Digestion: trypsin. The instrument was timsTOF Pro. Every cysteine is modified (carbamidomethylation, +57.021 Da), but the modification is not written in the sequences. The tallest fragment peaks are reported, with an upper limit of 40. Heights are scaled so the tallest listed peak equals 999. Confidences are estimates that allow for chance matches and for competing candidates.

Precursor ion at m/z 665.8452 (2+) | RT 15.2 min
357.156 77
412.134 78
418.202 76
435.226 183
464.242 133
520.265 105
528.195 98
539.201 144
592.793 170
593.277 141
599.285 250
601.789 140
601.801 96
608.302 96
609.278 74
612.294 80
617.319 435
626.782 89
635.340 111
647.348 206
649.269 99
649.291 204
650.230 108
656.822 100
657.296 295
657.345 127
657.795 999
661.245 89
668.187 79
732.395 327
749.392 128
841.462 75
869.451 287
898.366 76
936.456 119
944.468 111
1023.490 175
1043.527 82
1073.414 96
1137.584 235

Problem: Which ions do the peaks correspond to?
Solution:
m/z 435.226: b8²⁺
m/z 464.242: b5-H2O
m/z 592.793: b10²⁺
m/z 599.285: y4
m/z 617.319: y10²⁺
m/z 635.340: int PLSSLH
m/z 732.395: b7
m/z 841.462: a8
m/z 869.451: b8
m/z 936.456: y7
m/z 1023.490: y8

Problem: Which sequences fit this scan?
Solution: PPLSSLHHWEK
Assignment confidence: 99%